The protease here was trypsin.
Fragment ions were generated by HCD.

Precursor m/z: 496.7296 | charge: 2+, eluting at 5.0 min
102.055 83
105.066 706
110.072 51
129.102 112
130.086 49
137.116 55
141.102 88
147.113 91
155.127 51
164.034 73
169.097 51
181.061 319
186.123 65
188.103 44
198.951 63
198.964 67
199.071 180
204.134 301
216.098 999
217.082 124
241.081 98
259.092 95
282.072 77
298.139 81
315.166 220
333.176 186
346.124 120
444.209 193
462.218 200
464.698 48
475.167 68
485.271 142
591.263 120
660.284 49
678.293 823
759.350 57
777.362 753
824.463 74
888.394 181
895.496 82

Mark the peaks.
147.113 y1 +K
204.134 y2 +G
333.176 y3 +E
462.218 y4 +E
591.263 y5 +E
678.293 y6 +S
777.362 y7 +V
216.098 b2 +SQ
315.166 b3 +V
660.284 b6 +SEE
129.102 y1-H2O
130.086 y1-NH3
186.123 y2-H2O
444.209 y4-H2O
759.350 y7-H2O
888.394 y8-NH3
199.071 b2-NH3
298.139 b3-NH3
188.103 a2
217.082 SE internal
241.081 EE-H2O internal
259.092 EE internal
346.124 SEE internal
475.167 SEEE internal
102.055 imm(E)

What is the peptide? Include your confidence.
SQVSEEEGK
Probability correct: 0.99

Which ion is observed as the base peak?
It is b2 at m/z 216.098: the first 2 residues (SQ), charge 1+.